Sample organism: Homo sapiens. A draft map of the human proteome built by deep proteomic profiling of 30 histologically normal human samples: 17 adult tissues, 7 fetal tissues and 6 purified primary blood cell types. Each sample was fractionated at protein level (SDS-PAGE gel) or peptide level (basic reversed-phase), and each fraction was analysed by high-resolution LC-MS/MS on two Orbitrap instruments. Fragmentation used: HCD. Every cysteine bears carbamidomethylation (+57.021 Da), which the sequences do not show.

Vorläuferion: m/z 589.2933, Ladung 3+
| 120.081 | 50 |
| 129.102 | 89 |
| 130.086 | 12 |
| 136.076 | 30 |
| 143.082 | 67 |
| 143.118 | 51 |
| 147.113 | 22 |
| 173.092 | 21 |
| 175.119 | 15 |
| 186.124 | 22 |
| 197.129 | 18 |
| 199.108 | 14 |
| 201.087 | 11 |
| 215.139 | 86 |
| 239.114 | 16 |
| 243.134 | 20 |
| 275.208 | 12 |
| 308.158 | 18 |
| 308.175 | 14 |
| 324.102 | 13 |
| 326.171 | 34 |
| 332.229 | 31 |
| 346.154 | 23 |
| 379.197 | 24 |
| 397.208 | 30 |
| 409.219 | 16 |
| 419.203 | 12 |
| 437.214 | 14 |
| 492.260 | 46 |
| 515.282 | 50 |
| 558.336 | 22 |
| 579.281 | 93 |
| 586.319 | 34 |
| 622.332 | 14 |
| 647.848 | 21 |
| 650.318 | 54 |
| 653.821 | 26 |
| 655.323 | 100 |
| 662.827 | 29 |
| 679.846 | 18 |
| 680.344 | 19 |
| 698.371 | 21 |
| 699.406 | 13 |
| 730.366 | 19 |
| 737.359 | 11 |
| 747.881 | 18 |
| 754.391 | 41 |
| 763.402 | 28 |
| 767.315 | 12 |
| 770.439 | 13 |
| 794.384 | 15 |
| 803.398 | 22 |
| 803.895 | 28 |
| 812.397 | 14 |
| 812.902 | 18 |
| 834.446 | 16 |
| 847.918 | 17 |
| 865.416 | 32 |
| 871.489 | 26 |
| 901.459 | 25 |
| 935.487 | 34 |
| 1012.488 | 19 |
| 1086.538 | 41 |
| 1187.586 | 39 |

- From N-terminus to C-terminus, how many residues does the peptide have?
  It has 16 residues.

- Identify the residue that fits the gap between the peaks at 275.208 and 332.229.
  Here the gap is 57.021, a match for glycine (G) with its residue mass of 57.021.

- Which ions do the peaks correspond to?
  y1+ +K 147.113
y2+ +K 275.208
y3+ +G 332.229
y4+ +C 492.260
y5+ +Y 655.323
y6+ +V 754.391
y7+ +F 901.459
y9+ +GQ 1086.538
y10+ +T 1187.586
y11++ +H 662.827
y13++ +GI 747.881
y14++ +E 812.397
y15++ +A 847.918
b2+ +AA 143.082
b8+ 737.359
b9+ +Q 865.416
b10+ +F 1012.488
y1-H2O+ 129.102
y1-NH3+ 130.086
y11-H2O++ 653.821
y14-H2O++ 803.398
y14-NH3++ 803.895
internal AE-CO 173.092
internal GK 186.124
internal AE 201.087
internal HT 239.114
internal YC 324.102
internal CGK 346.154
internal GIHT 409.219
internal EGIH 437.214
immonium F 120.081
immonium Y 136.076
y14++ 13C 812.902

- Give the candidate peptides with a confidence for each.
  AAEGIHTGQFVYCGKK (prob. 99%)

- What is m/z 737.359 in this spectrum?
  It is b8+ at m/z 737.359: the first 8 residues (AAEGIHTG), charge 1+.

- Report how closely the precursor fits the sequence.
  Since the calculated m/z is 589.2945, the error works out to -2.1 ppm.